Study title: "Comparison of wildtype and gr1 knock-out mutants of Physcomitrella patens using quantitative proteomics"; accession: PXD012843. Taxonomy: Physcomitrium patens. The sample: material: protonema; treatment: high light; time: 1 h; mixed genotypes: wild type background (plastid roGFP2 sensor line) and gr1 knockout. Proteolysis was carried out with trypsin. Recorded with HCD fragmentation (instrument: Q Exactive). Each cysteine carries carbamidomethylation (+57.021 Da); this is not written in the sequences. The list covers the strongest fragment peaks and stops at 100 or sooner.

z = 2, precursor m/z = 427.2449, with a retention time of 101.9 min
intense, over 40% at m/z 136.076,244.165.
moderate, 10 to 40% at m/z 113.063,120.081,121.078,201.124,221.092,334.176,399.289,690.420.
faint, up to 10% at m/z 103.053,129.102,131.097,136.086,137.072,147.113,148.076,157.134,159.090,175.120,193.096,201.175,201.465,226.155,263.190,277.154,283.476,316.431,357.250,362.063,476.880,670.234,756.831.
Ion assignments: 147.113 [y1], 244.165 [y2], 357.250 [y3], 690.420 [y6], 221.092 [b2], 129.102 [y1-H2O], 226.155 [y2-H2O], 193.096 [a2], 277.154 [internal YL], 334.176 [internal GYL], 136.076 [imm(Y)]
Possible identities:
#1 YGYLLPK (good)
Modified residues: none; Theoretical neutral mass: 852.4745 Da; Mass error: +0.8 ppm; Matched intensity: 56%; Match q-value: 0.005; From protein: Acyl-coenzyme A oxidase (LOC112290726, A9RZ70); Organism: Physcomitrium patens; Observed mass: 852.475 Da; Residues the ladder does not order: Y3-L4